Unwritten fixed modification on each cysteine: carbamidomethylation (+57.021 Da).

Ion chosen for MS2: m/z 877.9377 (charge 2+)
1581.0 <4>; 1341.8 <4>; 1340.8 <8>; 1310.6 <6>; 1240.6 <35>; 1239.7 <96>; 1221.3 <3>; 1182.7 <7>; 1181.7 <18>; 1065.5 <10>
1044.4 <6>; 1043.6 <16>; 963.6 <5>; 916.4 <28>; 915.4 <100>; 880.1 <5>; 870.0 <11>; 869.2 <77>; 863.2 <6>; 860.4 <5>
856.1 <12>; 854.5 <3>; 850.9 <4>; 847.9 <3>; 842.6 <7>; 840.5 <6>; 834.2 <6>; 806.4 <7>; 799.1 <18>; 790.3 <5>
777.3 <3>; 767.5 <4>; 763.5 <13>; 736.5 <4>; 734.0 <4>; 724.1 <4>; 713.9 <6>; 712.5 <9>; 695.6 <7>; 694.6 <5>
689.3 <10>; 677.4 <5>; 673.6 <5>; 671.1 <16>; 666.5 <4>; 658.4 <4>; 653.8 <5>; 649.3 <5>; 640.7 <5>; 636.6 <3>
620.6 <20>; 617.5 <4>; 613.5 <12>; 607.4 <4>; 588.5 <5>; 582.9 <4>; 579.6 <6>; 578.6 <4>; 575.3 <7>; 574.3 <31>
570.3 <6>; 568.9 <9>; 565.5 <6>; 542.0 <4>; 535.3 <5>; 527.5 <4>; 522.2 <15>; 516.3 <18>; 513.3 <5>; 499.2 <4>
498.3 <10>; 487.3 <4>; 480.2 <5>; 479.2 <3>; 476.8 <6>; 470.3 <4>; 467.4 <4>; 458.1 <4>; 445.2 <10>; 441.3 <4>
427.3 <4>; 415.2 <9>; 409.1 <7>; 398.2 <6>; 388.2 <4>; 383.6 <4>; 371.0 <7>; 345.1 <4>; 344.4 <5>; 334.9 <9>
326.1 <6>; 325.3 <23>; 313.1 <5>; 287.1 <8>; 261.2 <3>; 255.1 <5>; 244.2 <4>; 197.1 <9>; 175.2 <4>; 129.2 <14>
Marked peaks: y1 (175.2) | y4 (445.2) | y5 (574.3) | y6 (689.3) | y8 (915.4) | y9 (1043.6) | y9++ (522.2) | y11 (1239.7) | y11++ (620.6) | y12 (1340.8) | y12++ (671.1) | y14++ (763.5) | y15++ (799.1) | y16++ (842.6) | b4 (287.1) | b5 (415.2) | b6 (516.3) | b8 (712.5) | b9 (840.5) | b12 (1181.7) | b13 (1310.6) | y4-H2O (427.3) | b5-NH3 (398.2) | b6-H2O (498.3) | parent-H2O++ (869.2) | y5 iso1 (575.3) | y8 iso1 (916.4) | b12 iso1 (1182.7) | y11 iso1 (1240.6) | y12 iso1 (1341.8)
Suggested sequence: ASAGQTPVKPEDEAQAR [very strong]
Modifications: none; Molecular formula: C72H119N23O28; Calculated monoisotopic mass: 1753.8595 Da; Cleavages seen: 12 of 16; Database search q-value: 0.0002; From protein: NADH-quinone oxidoreductase, E subunit (Mchl_1210, B7KQ62); Taxon: Methylorubrum extorquens

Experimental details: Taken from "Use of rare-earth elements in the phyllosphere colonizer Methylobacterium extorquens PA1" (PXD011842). Sample origin: Methylorubrum extorquens PA1. Recorded for this sample: strain: PA1; material: bacterial cells. Protease for the digest: trypsin. Recorded with HCD fragmentation (instrument: Orbitrap Fusion). Low-resolution MS/MS; allow 0.5 m/z on fragment masses.